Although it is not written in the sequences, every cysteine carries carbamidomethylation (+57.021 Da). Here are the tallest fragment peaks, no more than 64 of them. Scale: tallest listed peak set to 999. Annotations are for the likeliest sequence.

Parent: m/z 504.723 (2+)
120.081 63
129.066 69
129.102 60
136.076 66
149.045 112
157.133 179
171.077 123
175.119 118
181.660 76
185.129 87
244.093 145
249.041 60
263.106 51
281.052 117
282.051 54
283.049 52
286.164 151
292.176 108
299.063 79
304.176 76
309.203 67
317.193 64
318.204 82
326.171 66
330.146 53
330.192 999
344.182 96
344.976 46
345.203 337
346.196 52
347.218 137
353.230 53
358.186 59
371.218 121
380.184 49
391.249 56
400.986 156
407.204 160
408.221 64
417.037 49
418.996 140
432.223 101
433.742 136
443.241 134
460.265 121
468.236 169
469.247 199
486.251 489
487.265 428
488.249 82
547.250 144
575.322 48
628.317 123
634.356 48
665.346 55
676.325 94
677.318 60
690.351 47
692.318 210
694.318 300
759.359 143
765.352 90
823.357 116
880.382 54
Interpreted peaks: {"175.119": "y1", "317.193": "y3", "432.223": "y4", "547.250": "y5", "694.318": "y6", "765.352": "y7", "880.382": "y8", "129.066": "b2", "244.093": "b3", "120.081": "F immonium"}
First choice: GADAFDDAAR (fairly high, 90%)
PTMs: none | Chemical formula: C41H61N13O17 | Calculated monoisotopic mass: 1007.4308 Da | Cleavages seen: 7 of 9 | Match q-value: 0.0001 | Taxon: Mycobacterium tuberculosis | Observed mass: 1007.431 Da | Residues whose order the peaks leave open: G1-A2

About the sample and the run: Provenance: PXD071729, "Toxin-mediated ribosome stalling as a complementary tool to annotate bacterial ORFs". Sample organism: Mycobacterium tuberculosis H37Rv. Enzyme used for proteolysis: trypsin. The data come from Orbitrap Eclipse.